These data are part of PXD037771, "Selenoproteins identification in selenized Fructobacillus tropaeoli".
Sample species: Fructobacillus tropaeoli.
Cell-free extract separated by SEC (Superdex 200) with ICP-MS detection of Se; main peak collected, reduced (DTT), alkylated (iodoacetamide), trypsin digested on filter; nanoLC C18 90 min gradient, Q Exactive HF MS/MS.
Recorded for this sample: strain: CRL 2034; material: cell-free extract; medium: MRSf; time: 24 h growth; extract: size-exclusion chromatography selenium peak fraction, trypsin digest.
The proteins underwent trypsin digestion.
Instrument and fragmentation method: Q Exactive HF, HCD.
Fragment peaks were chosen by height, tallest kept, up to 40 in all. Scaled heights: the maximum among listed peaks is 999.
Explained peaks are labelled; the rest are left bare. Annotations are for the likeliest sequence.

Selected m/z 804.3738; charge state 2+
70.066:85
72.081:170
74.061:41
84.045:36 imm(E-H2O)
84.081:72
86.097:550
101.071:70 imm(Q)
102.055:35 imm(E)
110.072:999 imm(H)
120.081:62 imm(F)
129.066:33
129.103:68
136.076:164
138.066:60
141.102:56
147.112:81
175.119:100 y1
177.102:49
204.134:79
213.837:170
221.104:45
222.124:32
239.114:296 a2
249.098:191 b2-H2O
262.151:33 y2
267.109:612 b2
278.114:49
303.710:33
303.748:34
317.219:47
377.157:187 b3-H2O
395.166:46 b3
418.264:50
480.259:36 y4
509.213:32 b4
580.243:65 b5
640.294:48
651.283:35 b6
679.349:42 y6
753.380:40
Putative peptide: HEQNAAFMAQAFSR
Confidence: 0.99
Alternative assignments: none
Modified residues: none
Chemical formula: C69H102N22O21S
Precursor mass error: +1.2 ppm
Explained intensity: 58%
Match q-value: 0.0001
Neutral mass: 1606.733 Da